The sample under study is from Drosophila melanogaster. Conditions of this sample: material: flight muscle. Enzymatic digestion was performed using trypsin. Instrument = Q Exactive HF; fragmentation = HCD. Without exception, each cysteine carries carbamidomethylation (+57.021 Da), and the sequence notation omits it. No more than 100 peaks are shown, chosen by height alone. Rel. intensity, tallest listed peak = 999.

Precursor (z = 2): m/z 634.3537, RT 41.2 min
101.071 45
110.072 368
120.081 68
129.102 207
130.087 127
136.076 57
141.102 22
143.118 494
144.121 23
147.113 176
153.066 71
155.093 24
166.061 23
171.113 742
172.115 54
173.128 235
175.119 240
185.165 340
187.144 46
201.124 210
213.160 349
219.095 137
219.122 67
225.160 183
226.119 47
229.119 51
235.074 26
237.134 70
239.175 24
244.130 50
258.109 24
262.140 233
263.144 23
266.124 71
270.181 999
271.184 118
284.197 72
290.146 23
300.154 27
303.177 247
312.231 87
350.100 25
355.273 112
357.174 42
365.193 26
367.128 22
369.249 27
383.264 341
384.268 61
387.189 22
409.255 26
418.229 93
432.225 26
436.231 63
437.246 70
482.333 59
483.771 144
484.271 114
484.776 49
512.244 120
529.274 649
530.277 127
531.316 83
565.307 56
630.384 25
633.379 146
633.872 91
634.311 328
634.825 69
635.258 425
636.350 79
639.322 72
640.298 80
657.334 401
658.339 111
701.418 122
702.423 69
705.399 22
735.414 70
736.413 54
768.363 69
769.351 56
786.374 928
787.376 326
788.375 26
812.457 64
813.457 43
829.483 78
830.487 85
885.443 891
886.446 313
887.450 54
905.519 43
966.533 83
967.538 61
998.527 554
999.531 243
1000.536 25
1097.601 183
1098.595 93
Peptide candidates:
1. AVVLVEQPEQR	0.99
PTMs: none | Calculated mass: 1266.6932 Da | Source protein: Carbonic anhydrase (CAH7, Q9VH26) | Residues: 268-278 | Neutral mass: 1266.693 Da
Fragment matches: 101.07 [immonium Q]; 143.12 [a2]; 144.12 [a2 isotope]; 171.11 [b2]; 172.12 [b2 isotope]; 175.12 [y1]; 185.17 [int. VL-28]; 201.12 [int. VE-28]; 213.16 [int. VL]; 226.12 [int. QP]; 229.12 [int. VE]; 258.11 [int. EQ]; 270.18 [b3]; 271.18 [b3 isotope]; 303.18 [y2]; 312.23 [int. VVL]; 355.27 [a4]; 383.26 [b4]; 384.27 [b4 isotope]; 432.23 [y3]; 482.33 [b5]; 512.24 [y4-17]; 529.27 [y4]; 530.28 [y4 isotope]; 639.32 [y5-18]; 657.33 [y5]; 658.34 [y5 isotope]; 768.36 [y6-18]; 769.35 [y6-17]; 786.37 [y6]; 787.38 [y6 isotope]; 788.38 [y6 2nd isotope]; 885.44 [y7]; 886.45 [y7 isotope]; 887.45 [y7 2nd isotope]; 998.53 [y8]; 999.53 [y8 isotope]; 1000.54 [y8 2nd isotope]; 1097.60 [y9]; 1098.60 [y9 isotope]